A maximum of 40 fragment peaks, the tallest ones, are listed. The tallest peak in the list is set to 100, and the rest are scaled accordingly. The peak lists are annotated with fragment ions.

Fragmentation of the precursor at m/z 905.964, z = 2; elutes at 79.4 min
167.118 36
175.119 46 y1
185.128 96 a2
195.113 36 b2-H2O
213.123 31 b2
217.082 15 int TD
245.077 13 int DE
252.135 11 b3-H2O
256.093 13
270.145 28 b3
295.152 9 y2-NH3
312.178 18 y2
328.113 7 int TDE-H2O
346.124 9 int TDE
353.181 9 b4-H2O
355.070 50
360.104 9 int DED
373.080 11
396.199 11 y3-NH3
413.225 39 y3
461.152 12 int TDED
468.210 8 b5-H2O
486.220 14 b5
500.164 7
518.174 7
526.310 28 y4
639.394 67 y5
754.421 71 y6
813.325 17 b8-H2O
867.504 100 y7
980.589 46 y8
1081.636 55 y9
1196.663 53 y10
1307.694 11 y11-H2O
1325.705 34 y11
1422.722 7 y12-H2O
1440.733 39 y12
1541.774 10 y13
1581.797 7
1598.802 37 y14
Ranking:
#1 (ac)-GLGTDEDTIIDIITHR, probability 0.99
Elemental formula: C77H127N21O29; Bonds covered: 14 of 15; From protein: Annexin A6 (ANXA6, P08133); Observed mass: 1809.913 Da; Stretches of unproven order: G1-L2

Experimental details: Taxon: Homo sapiens. The sample: clinical group: histologically normal; time: fetal; material: heart; extract: SDS-PAGE gel protein fractionation; method: gel fractionation, LTQ Orbitrap Velos; fraction: 12. Proteins were subjected to digestion with trypsin. Fragmentation used: HCD.